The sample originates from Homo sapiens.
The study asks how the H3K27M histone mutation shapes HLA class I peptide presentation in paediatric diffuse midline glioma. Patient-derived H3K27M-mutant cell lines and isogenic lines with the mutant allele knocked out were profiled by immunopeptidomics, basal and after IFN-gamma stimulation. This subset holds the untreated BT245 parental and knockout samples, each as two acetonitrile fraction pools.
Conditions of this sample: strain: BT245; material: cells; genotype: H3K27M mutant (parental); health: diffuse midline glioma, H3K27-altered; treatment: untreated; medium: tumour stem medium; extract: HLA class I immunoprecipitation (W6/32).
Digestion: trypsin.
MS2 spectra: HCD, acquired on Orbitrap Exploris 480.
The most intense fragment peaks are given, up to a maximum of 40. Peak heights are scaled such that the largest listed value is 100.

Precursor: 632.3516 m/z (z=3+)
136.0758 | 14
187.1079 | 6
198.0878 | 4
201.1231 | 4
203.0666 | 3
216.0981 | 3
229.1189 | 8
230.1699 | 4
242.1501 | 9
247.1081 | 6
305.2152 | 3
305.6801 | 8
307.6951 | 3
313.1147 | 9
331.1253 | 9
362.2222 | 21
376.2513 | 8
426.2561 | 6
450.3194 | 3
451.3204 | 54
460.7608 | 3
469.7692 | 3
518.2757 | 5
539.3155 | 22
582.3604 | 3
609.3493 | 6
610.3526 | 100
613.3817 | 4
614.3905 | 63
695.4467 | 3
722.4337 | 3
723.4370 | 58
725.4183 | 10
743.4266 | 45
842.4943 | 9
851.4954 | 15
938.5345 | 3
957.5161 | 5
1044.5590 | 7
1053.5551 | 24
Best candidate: [TMTpro]-AYALQSDVEYK[TMTpro] (0.99)
Modifications: a TMTpro tag on the N-terminus and a TMTpro tag on K11; Chemical formula: C74[13C]14H137N15[15N]4O26; Theoretical neutral mass: 1894.0333 Da; Precursor error: -0.2 ppm; Bond coverage: 10 of 10; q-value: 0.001; Taxon: Homo sapiens; Precursor neutral mass: 1894.033 Da
Explained peaks:
* 610.35 = b3
* 723.44 = b4
* 451.32 = y1
* 743.43 = y3
* 1053.56 = b7
* 539.32 = b2
* 851.50 = b5
* 136.08 = Y immonium
* 725.42 = y3-18
* 842.49 = y4
* 242.15 = LQ internal
* 313.11 = QSD-18 internal
* 331.13 = QSD internal
* 376.25 = b1
* 229.12 = VE internal
* 1044.56 = y6
* 957.52 = y5
* 198.09 = QS-18 internal
* 201.12 = VE-28 internal
* 938.53 = b6
* 305.22 = tag ion
* 695.45 = a4
* 582.36 = a3
* 307.70 = y2(2+)
* 203.07 = SD internal
* 216.10 = QS internal